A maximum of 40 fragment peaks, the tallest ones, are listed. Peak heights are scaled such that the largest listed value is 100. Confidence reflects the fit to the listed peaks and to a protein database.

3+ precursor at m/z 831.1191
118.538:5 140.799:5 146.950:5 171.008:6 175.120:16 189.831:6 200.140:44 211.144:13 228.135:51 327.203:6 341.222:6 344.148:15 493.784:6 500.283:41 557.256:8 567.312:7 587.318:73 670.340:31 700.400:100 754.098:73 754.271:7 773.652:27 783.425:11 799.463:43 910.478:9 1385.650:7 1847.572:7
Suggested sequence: NIVDDLIPLLNETNQVISPEVR
Confidence in the match: 0.90
PTMs: none
Backbone bonds with an ion: 10 of 21
Observed mass: 2490.335 Da
Residues the ladder does not order: N1-I2, P8-Q15, P19-V21
Fragment annotation:
700.400,y6+
587.318,y5+
228.135,b2+
200.140,a2+
799.463,y7+
500.283,y4+
670.340,b6+
175.120,y1+
344.148,internal DDL
211.144,internal IP
783.425,b7+
557.256,b5+
567.312,internal PLLNE
327.203,b3+

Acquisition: Source organism: Trypanosoma brucei. Sample conditions: material: cells; time: bloodstream form. Enzyme: trypsin. Spectra from Q Exactive. Where isotope peaks gave a fragment's charge, it was converted to its singly charged m/z.